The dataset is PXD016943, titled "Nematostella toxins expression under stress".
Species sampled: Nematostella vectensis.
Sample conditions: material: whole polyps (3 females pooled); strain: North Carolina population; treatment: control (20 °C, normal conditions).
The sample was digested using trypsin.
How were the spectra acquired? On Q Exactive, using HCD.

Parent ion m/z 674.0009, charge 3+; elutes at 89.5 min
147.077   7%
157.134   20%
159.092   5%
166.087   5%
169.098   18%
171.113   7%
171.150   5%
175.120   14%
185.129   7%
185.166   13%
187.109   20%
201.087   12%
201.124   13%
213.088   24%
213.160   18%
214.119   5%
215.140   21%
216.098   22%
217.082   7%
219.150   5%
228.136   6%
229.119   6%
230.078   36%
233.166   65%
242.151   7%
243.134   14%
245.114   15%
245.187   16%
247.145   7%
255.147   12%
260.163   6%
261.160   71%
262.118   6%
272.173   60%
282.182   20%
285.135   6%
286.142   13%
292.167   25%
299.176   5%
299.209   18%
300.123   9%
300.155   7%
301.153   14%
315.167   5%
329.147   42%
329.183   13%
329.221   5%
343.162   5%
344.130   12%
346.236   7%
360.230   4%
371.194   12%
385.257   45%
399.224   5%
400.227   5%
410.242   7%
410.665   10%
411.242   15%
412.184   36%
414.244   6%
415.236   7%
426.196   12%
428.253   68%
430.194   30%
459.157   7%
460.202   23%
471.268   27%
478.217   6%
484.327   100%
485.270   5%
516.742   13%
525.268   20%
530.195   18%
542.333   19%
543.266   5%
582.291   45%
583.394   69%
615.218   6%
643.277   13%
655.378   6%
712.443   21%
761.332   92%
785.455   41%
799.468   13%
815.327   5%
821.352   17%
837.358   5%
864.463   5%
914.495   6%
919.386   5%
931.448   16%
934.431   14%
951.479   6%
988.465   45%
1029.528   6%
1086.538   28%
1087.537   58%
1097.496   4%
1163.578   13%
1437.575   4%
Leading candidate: YKPMDDAIGDDSEVVIPR (0.99)
PTMs: none
Molecular formula: C87H138N22O31S
Monoisotopic mass: 2018.9619 Da
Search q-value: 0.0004
Protein: Cation-dependent mannose-6-phosphate receptor (NEMVEDRAFT_v1g239723, A7RP75)
Protein's organism: Nematostella vectensis
Order not shown by the fragments: Y1-K2, P3-A7
Explained peaks: 175.12 y1, 242.15 internal-AIG, 255.15 y2-NH3, 272.17 y2, 286.14 internal-IGD, 292.17 b2, 300.16 internal-DAI, 344.13 internal-PMD, 385.26 y3, 459.16 internal-PMDD, 484.33 y4, 530.20 internal-PMDDA, 583.39 y5, 643.28 internal-PMDDAI, 712.44 y6, 799.47 y7, 821.35 b7, 914.50 y8, 934.43 b8, 1029.53 y9, 1086.54 y10, 1437.58 b13